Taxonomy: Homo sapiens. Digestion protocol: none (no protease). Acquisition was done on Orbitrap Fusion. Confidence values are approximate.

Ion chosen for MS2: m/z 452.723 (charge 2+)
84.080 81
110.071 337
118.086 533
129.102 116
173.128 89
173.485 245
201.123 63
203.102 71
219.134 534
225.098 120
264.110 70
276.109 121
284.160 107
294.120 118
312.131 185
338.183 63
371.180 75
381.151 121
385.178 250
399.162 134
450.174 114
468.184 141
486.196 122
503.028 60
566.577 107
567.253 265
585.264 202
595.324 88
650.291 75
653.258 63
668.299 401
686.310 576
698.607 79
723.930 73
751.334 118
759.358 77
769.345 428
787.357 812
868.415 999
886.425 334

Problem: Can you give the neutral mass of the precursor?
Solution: Evaluating 2 × (m/z − 1.00728) gives 903.431 Da.

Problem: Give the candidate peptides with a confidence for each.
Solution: SSHSSVTTV
Conf.: very strong, 99%

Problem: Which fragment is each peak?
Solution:
immonium H: 110.071
y1: 118.086
y2-H2O: 201.123
int TT: 203.102
y2: 219.134
int SH: 225.098
b3-H2O: 294.120
b3: 312.131
b4-H2O: 381.151
b8-H2O^2+: 385.178
b4: 399.162
b5-H2O: 468.184
b5: 486.196
b6-H2O: 567.253
b6: 585.264
b7-H2O: 668.299
b7: 686.310
a8: 759.358
b8-H2O: 769.345
b8: 787.357

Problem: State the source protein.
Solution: Torsin-1A-interacting protein 1 (TOR1AIP1, Q5JTV8), residues 227 to 235.

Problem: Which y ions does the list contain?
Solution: y1 and y2.

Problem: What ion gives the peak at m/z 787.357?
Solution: The ion at m/z 787.357 is b8, corresponding to the first 8 residues (SSHSSVTT), charge 1+.

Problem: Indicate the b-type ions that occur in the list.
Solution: b3, b4, b5, b6, b7 and b8.